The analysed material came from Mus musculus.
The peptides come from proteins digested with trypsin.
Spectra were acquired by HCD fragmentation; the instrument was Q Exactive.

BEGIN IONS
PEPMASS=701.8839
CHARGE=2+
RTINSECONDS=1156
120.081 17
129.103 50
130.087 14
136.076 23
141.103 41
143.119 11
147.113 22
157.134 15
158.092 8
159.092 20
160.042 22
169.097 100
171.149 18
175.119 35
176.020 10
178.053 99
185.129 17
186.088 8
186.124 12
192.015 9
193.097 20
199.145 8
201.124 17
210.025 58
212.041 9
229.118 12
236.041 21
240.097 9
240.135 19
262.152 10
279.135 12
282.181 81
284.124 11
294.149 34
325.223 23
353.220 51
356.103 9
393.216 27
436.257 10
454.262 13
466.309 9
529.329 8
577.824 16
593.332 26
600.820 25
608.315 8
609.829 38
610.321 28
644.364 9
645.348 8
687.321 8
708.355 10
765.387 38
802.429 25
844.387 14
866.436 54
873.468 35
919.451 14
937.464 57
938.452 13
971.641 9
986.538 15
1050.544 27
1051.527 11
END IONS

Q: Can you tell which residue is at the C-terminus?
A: Lysine (K).

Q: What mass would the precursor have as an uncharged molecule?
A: Computed: 1401.753 Da. Method: (m/z − 1.00728) × 2.

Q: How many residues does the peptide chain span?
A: 14 amino acid residues.

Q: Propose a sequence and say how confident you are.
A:
1) LAPALATGN[Deamidated]TVVM[Oxidation]K (0.98)

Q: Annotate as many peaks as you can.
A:
129.103	y1-H2O
130.087	y1-NH3
147.113	y1
157.134	a2
185.129	b2
240.135	int(APA)
282.181	b3
294.149	y2
325.223	a4
353.220	b4
393.216	y3
466.309	b5
577.824	y12-CH4SO(2+)
593.332	y5
600.820	y12-H2O(2+)
609.829	y12(2+)
644.364	y6-CH4SO
645.348	y13(2+)
708.355	y6
765.387	y7
802.429	y8-CH4SO
866.436	y8
873.468	y9-CH4SO
919.451	y9-H2O
937.464	y9
1050.544	y10

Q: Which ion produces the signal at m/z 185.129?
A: m/z 185.129 is assigned as b2, that is, the first 2 residues (LA), charge 1+.

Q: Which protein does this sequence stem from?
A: Aldehyde dehydrogenase X, mitochondrial (Aldh1b1, Q9CZS1), residues 198 to 211.

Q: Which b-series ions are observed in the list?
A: b2, b3, b4 and b5.